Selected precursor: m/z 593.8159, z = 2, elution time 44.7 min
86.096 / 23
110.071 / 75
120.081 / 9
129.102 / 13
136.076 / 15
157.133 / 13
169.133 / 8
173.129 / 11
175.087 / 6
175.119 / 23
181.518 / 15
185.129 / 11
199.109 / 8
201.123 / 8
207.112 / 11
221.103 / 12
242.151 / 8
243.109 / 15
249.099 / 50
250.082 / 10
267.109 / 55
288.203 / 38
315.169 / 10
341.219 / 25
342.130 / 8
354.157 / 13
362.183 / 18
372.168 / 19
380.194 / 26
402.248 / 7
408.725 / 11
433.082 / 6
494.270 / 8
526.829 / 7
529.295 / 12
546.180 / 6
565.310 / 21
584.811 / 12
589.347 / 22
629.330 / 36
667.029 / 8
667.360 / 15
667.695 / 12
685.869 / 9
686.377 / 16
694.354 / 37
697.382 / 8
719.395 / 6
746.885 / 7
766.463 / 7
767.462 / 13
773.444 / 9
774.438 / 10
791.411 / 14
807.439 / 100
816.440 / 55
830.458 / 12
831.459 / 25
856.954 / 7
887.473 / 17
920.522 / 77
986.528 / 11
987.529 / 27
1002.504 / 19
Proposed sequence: EHILEYINR
Confidence: 0.99
Chemical formula: C53H83N15O16
Monoisotopic mass: 1185.6142 Da
Matched intensity: 45%
Bonds covered: 7 of 8
Taxon: Toxoplasma gondii
Order not shown by the fragments: I7-N8
Ion assignments:
ion	m/z
y1	175.119
y3	402.248
y4	565.310
y5	694.354
y6	807.439
y7	920.522
y8++	529.295
b2	267.109
b3	380.194
b2-H2O	249.099
b3-H2O	362.183
parent-H2O++	584.811
imm(L/I)	86.096
imm(H)	110.071
imm(Y)	136.076

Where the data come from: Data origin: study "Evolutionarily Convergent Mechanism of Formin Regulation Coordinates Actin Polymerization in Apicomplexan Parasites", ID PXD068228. The material is from Toxoplasma gondii ME49. The sample: strain: ME49; extract: in-gel tryptic digest. The digesting enzyme was trypsin. The instrument in this experiment was Orbitrap Eclipse.